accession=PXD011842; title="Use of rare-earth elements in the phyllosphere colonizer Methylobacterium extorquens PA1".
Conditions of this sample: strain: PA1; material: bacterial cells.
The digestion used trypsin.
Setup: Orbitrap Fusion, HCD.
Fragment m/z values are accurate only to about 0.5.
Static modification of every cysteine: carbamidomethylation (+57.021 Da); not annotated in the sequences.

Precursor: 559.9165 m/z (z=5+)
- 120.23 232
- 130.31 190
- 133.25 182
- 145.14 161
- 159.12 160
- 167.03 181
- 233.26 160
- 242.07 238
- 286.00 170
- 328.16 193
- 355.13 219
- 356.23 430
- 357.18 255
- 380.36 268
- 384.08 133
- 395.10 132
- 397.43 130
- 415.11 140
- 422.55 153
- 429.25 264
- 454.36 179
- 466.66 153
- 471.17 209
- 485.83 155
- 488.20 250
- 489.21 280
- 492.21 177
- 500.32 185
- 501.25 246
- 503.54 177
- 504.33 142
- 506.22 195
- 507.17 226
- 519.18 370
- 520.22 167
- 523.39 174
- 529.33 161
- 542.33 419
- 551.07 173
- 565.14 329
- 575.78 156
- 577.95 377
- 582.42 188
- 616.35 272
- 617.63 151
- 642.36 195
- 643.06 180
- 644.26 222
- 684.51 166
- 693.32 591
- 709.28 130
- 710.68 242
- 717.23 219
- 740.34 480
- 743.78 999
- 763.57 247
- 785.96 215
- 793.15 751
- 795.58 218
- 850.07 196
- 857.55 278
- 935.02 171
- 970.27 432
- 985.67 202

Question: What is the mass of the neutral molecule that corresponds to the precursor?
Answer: 2794.546 Da, found by subtracting 1.00728 from the m/z and multiplying the difference by 5.

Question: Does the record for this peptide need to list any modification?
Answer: The answer is no.

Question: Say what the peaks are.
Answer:
501.25 → y4
542.33 → y9^2
577.95 → y10^2 +A
693.32 → y12^2 +TE
743.78 → y13^2 +T
793.15 → y14^2 +V
935.02 → y17^2 +GLL
286.00 → b3 +TAL
529.33 → b5 +QD
985.67 → b11
740.34 → b8-18
145.14 → a2
857.55 → y7 or b9
970.27 → y18^2 or b20^2

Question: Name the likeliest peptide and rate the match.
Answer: TALQDAASVAGLLVTTEALIAERPKEK, 0.99

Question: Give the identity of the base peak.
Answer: That peak, m/z 743.78, is y13^2: the last 13 residues (TTEALIAERPKEK), charge 2+.

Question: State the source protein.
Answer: Chaperonin GroEL (groL, A0AAX3WAC8), residues 503 to 529.